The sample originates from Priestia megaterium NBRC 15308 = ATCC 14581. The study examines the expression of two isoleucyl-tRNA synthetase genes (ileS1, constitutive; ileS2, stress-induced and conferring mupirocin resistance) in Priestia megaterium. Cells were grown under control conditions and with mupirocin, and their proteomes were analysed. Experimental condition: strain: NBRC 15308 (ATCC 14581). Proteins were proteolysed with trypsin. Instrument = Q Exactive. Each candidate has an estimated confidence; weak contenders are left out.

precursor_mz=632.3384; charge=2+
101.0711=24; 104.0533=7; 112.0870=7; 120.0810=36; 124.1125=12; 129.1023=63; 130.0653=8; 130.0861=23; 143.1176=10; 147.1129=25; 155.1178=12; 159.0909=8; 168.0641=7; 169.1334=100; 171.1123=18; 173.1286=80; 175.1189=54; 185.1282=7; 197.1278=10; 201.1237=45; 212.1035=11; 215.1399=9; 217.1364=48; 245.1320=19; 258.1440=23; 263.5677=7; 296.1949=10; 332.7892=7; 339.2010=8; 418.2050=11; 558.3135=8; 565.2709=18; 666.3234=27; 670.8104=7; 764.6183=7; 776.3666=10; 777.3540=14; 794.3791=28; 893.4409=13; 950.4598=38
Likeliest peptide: LSIGVQTFNER
How sure: 99%
Next best: none found
Calculated monoisotopic mass: 1262.6619 Da; Precursor mass error: +0.3 ppm; Share of listed intensity explained: 53%; Bonds covered: 8 of 10; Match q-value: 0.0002; From protein: Heme chaperone HemW (BG04_1560, A0A0B6AX73); Protein positions: 116-126; Order not shown by the fragments: L1-S2, N9-E10
Assignments:
101.0711=24 [immonium Q]; 104.0533=7 [none]; 112.0870=7 [immonium R-NH3]; 120.0810=36 [immonium F]; 124.1125=12 [none]; 129.1023=63 [none]; 130.0653=8 [none]; 130.0861=23 [none]; 143.1176=10 [internal IG-CO]; 147.1129=25 [none]; 155.1178=12 [none]; 159.0909=8 [none]; 168.0641=7 [none]; 169.1334=100 [none]; 171.1123=18 [internal IG]; 173.1286=80 [a2]; 175.1189=54 [y1]; 185.1282=7 [none]; 197.1278=10 [none]; 201.1237=45 [b2]; 212.1035=11 [none]; 215.1399=9 [none]; 217.1364=48 [none]; 245.1320=19 [none]; 258.1440=23 [internal SIG]; 263.5677=7 [none]; 296.1949=10 [b3-H2O]; 332.7892=7 [none]; 339.2010=8 [none]; 418.2050=11 [y3]; 558.3135=8 [none]; 565.2709=18 [y4]; 666.3234=27 [y5]; 670.8104=7 [none]; 764.6183=7 [none]; 776.3666=10 [y6-H2O]; 777.3540=14 [y6-NH3]; 794.3791=28 [y6]; 893.4409=13 [y7]; 950.4598=38 [y8]